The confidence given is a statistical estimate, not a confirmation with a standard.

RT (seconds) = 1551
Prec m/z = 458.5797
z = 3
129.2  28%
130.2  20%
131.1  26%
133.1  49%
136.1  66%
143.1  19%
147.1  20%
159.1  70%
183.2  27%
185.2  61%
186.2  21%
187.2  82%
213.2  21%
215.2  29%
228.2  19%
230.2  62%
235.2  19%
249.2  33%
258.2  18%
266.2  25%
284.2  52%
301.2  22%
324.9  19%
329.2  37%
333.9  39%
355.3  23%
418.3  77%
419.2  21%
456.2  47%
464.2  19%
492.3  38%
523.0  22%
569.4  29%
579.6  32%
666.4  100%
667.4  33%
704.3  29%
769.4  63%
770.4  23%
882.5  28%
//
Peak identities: 147.1: y1 | 284.2: y2 | 355.3: y3 | 456.2: y4 | 569.4: y5 | 666.4: y6 | 333.9: y6(2+) | 769.4: y7 | 882.5: y8 | 159.1: b2 | 230.2: b3 | 329.2: b4 | 492.3: b5 | 129.2: y1-18 | 266.2: y2-18 | 324.9: y6-18(2+) | 131.1: a2 | 301.2: a4 | 464.2: a5 | 136.1: imm(Y) | 667.4: y6 13C | 770.4: y7 13C
Potential peptides:
1. TGAVYLCPLTAHK | confident, 99%
Molecular formula: C62H100N16O17S
Precursor error: -0.0 ppm
Cleavages seen: 11 of 12
Protein match: Integrin alpha-3 (Itga3, Q62470)
Protein positions: 88-100
Neutral mass: 1372.717 Da
Order not shown by the fragments: T1-G2

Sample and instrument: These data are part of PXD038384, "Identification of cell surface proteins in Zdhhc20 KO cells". The sample analysed here came from Mus musculus. Sample details: material: pancreatic cancer cells; genotype: wild type (parental); extract: cell surface biotinylation enrichment. The protein sample was treated with trypsin for digestion. Fragmentation by HCD; spectra measured on Orbitrap Fusion Lumos. Low-resolution MS/MS; allow 0.5 m/z on fragment masses.